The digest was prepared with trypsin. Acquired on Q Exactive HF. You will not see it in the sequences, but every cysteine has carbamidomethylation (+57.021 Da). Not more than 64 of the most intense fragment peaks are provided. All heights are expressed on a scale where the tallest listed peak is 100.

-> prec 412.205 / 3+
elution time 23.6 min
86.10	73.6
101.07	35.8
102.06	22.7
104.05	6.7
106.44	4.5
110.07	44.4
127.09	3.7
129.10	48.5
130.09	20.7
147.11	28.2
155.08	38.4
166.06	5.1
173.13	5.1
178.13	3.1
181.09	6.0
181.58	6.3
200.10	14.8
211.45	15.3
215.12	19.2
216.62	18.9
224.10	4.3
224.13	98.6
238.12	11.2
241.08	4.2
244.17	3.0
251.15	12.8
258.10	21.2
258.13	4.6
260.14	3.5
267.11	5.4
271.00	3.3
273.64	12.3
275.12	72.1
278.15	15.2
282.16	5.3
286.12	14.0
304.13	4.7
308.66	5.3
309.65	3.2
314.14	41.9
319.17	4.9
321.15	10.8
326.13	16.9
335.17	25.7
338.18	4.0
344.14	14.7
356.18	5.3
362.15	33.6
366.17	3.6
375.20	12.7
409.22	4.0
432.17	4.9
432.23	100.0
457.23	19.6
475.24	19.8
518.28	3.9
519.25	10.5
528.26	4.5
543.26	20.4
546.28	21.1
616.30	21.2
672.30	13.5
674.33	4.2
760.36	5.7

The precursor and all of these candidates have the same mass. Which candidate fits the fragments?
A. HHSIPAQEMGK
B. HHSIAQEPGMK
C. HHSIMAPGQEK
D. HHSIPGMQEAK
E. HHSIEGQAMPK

HHSIAQEPGMK, choice B. Matched b and y fragment ions: 8 for A, 14 for B, 7 for C, 7 for D and 8 for E.

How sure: 0.99
Fragment ions:
147.11: y1
278.15: y2
335.17: y3
432.23: y4
216.62: y4^2
760.36: y7
275.12: b2
362.15: b3
181.58: b3^2
475.24: b4
238.12: b4^2
546.28: b5
273.64: b5^2
674.33: b6
129.10: y1-18
130.09: y1-17
260.14: y2-18
543.26: y5-18
672.30: y6-17
344.14: b3-18
457.23: b4-18
528.26: b5-18
518.28: a5
127.09: int PG-28
155.08: int PG
200.10: int AQ
286.12: int PGM
409.22: int HSIA
86.10: imm L/I
101.07: imm Q
102.06: imm E
104.05: imm M
110.07: imm H